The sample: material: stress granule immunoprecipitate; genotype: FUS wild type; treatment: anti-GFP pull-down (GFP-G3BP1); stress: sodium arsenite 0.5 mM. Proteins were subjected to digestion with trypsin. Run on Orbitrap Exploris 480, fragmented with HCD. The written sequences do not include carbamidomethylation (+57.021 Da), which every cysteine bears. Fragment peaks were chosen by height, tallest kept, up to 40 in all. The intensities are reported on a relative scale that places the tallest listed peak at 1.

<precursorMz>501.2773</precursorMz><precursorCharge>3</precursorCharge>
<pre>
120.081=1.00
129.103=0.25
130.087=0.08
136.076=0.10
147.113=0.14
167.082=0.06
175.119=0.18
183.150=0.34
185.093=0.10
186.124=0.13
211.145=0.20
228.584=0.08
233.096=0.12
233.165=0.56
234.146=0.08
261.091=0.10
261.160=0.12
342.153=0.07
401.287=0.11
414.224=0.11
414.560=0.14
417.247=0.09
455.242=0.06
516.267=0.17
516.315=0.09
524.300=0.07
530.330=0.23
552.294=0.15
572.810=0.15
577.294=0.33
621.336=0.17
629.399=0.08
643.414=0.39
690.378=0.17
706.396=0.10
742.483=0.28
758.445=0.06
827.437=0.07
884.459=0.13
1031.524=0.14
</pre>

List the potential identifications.
FLPLFGHIGGTQSK
Reliability: 99%

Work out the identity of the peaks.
[(120.081, "imm. F"), (129.103, "y1-H2O"), (130.087, "y1-NH3"), (147.113, "y1"), (183.150, "internal LP-CO"), (211.145, "internal LP"), (233.165, "a2"), (234.146, "y2"), (261.160, "b2"), (342.153, "internal FGH"), (414.224, "y8++"), (414.560, "y12+++"), (455.242, "internal LFGH"), (516.267, "y10++"), (552.294, "internal PLFGH"), (572.810, "y11++"), (577.294, "y6"), (621.336, "y12++"), (690.378, "y7"), (827.437, "y8"), (884.459, "y9"), (1031.524, "y10")]